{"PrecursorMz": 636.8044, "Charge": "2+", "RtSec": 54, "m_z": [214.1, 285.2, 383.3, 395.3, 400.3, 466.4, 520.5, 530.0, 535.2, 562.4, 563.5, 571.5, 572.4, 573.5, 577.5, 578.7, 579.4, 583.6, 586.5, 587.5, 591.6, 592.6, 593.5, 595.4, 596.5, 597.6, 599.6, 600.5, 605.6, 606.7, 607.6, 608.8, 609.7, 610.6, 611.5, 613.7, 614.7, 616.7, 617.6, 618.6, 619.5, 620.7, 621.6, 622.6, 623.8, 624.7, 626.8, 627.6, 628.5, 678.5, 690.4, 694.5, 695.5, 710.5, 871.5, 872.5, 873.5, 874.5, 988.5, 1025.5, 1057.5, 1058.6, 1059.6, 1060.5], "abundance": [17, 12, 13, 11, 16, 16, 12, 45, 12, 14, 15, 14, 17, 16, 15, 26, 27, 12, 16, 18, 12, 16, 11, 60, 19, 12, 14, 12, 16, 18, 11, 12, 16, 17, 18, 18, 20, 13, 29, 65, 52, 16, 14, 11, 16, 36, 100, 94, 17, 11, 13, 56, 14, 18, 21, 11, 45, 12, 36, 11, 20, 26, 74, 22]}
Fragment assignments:
m/z 1059.6: y9
m/z 873.5: y7
m/z 988.5: y8
m/z 1060.5: y9 13C
m/z 611.5: y5
m/z 710.5: y6
m/z 587.5: y10²⁺
m/z 214.1: b2
m/z 400.3: b4
m/z 383.3: b4-NH3
m/z 874.5: y7 13C
m/z 285.2: b3
m/z 1025.5: b9
Rank 1: VNADYVEAYTK
Conf.: 99%
Also possible: none found
Elemental formula: C57H85N13O20
Backbone bonds with an ion: 7 of 10
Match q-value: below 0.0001

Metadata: Proteolysis: trypsin. Mass spectrometer: LTQ Orbitrap Velos. Fragment tolerance: 0.5 m/z.